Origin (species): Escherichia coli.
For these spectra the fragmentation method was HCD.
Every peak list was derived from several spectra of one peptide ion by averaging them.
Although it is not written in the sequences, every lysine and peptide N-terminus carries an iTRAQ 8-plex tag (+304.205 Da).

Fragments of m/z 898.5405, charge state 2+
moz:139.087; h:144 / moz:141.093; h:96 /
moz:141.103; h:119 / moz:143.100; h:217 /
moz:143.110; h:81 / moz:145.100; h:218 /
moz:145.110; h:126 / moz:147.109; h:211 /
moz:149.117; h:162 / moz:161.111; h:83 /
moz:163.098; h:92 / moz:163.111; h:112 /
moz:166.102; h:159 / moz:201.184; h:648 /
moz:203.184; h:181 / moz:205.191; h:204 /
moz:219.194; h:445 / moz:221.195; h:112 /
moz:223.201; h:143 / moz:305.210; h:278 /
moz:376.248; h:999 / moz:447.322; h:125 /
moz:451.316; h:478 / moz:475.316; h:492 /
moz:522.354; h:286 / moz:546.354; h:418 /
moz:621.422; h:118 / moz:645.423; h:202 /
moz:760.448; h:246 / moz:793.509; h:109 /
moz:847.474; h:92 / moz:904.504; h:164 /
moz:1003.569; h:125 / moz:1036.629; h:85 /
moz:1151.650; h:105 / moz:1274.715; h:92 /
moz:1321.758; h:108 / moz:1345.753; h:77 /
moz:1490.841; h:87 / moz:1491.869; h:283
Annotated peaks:
intact tag 305.210
b1 376.248
a2 447.322
y1 451.316
b2 475.316
y2 522.354
b3 546.354
y3 621.422
b4 645.423
b5 760.448
y5 793.509
b6 847.474
b7 904.504
b8 1003.569
y8 1036.629
y9 1151.650
b11 1274.715
y11 1321.758
b12 1345.753
Proposed peptide: AVAVDSGVTAVAK - 99%
Chemical formula: C65[13C]14H138N20[15N]2O24
Theoretical neutral mass: 1795.0665 Da
Explained intensity: 54%
Bond coverage: 11 of 12
Source protein: DNA-directed RNA polymerase subunit beta (rpoB, P0A8V2)
Protein positions: 707-719
Taxon: Escherichia coli